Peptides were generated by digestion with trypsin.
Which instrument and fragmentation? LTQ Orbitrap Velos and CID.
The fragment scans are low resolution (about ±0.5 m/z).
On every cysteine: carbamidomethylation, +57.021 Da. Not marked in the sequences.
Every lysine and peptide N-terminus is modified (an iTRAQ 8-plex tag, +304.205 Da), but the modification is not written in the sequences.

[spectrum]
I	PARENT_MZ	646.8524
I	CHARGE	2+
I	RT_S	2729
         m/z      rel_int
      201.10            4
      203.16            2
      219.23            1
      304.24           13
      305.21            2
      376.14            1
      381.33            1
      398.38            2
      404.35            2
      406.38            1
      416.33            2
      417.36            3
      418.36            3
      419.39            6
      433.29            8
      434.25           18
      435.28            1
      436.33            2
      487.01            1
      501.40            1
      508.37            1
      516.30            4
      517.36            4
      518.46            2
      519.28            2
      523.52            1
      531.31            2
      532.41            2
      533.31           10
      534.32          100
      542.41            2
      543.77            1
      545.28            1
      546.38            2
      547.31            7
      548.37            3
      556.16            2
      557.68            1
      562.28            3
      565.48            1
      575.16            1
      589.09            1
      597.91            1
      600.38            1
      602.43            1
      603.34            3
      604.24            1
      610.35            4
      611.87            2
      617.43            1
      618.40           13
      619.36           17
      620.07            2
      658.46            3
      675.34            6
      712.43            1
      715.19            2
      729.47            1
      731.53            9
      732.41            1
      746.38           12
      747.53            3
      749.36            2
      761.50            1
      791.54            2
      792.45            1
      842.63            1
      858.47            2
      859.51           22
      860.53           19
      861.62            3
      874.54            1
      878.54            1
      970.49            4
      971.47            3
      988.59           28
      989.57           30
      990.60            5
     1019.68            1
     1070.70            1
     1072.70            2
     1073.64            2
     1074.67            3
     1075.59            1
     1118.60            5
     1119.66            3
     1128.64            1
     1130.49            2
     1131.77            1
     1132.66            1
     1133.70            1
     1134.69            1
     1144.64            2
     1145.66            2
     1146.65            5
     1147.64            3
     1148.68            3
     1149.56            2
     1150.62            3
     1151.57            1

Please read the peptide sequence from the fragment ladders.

The neutral mass is 1291.690 Da for the 2+ precursor at m/z 646.8524.

y series, reading in from the C-terminus, initial value water plus a proton (19.018):
y2 304.24: +285.22 = possibly E + R, or V + W
y3 433.29: +129.05 = E
y4 562.28: +128.99 = E
y5 675.34: +113.06 = L/I
y6 746.38: +71.04 = A
y7 859.51: +113.13 = L/I
Step from the final y ion to the whole peptide (MH+): 433.19 = E with the terminal +304.21

b series, reading in from the N-terminus, initial value a proton (1.007):
b1 434.25: +433.24 = E with the terminal +304.21
b2 547.31: +113.06 = L/I
b3 618.40: +71.09 = A
b4 731.53: +113.13 = L/I
b5 860.53: +129.00 = E
b6 989.57: +129.04 = E
b7 1118.60: +129.03 = E
Taking water and the last b ion from MH+ leaves 156.09 = R

The peptide that matches is ELALEEER, with a calculated mass of 1291.693 Da. These steps cannot tell L from I.

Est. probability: 0.99
Explained peaks: {"989.57": "b6", "859.51": "y7", "860.53": "b5", "434.25": "b1", "618.40": "b3", "304.24": "y2", "746.38": "y6", "731.53": "b4", "433.29": "y3", "547.31": "b2", "675.34": "y5", "990.60": "b6+i", "1118.60": "b7", "562.28": "y4", "1119.66": "b7+i", "548.37": "b2+i", "861.62": "b5+i", "747.53": "y6+i", "435.28": "b1+i", "732.41": "b4+i"}